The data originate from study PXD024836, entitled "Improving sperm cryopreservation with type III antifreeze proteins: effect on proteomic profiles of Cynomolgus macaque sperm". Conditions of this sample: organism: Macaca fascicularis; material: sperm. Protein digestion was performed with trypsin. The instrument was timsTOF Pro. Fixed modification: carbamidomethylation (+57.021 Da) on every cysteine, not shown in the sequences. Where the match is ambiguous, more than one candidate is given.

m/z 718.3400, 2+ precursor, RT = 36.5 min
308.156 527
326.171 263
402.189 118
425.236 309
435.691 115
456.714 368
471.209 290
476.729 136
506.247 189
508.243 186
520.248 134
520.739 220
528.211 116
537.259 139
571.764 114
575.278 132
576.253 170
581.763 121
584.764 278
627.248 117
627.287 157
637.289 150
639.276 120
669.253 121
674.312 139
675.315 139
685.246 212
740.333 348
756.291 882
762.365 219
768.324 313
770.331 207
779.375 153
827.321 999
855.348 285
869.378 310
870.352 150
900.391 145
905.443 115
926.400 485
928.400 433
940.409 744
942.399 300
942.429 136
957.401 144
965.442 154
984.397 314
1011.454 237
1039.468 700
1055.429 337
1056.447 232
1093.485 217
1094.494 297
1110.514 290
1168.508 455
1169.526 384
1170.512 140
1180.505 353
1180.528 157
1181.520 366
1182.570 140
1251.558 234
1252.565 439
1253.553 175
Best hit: LPDAPDGEQPGPSR
Probability: 30%
Other candidates: something else (70%)
Peaks accounted for: 942.43 y9, 1039.47 y10, 520.25 y10^2, 1110.51 y11, 326.17 b3, 1093.49 y11-NH3, 308.16 b3-H2O